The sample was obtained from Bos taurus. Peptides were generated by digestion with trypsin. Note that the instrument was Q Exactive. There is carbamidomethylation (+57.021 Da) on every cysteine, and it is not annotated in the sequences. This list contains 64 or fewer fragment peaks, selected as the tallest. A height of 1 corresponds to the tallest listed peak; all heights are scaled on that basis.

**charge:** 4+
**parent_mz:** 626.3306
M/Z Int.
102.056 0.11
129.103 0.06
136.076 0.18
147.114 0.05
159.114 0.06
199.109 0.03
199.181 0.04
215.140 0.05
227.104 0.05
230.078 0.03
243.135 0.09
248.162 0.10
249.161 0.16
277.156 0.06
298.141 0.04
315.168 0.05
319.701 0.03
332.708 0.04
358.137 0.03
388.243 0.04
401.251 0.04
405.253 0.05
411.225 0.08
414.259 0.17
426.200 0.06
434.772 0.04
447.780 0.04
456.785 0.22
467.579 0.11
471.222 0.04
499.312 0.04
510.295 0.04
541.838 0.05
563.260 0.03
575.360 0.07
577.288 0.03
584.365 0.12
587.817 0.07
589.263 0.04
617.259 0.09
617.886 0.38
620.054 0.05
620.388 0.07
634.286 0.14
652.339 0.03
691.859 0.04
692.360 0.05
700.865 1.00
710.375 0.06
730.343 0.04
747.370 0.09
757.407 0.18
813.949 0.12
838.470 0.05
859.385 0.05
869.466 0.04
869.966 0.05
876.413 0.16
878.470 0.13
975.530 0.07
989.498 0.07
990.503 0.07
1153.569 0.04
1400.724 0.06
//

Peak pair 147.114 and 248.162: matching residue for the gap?
The interval measures 101.048 and matches threonine (T), residue mass 101.048.

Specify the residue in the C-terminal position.
The residue is lysine (K).

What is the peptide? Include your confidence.
IYGADNIELLPEAQHKAEVYTK
Chance of being right: 99%
Also possible: -

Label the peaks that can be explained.
y12²⁺ = 700.865, Imm-Y = 136.076, y13²⁺ = 757.407, a2 = 249.161, b8 = 876.413, b6 = 634.286, y15²⁺ = 878.470, y14²⁺ = 813.949, Imm-E = 102.056, y12³⁺ = 467.579, y2 = 248.162, b6-NH3 = 617.259, internal IE = 243.135, b7 = 747.370, y3 = 411.225, y10²⁺ = 587.817, b9 iso1 = 990.503, b9 = 989.498, y8 = 975.530, internal PEAQ = 426.200, y1-H2O = 129.103, y12 = 1400.724, y6 = 710.375, b2 = 277.156, internal PE = 227.104, y1 = 147.114, y7 = 838.470, b8-NH3 = 859.385, y6-H2O = 692.360, internal IE-CO = 215.140, y15-NH3²⁺ = 869.966, y12-H2O²⁺ = 691.859, internal PEA = 298.141, y4 = 510.295, y15-H2O²⁺ = 869.466, b7-NH3 = 730.343, internal DN = 230.078, internal PE-CO = 199.109, internal PEAQH = 563.260, y11²⁺ = 652.339, internal GADN = 358.137

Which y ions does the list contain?
y1, y2, y3, y4, y6, y7, y8, y10, y11, y12, y13, y14 and y15.

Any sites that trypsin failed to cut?
Number missed: 1, directly after K16.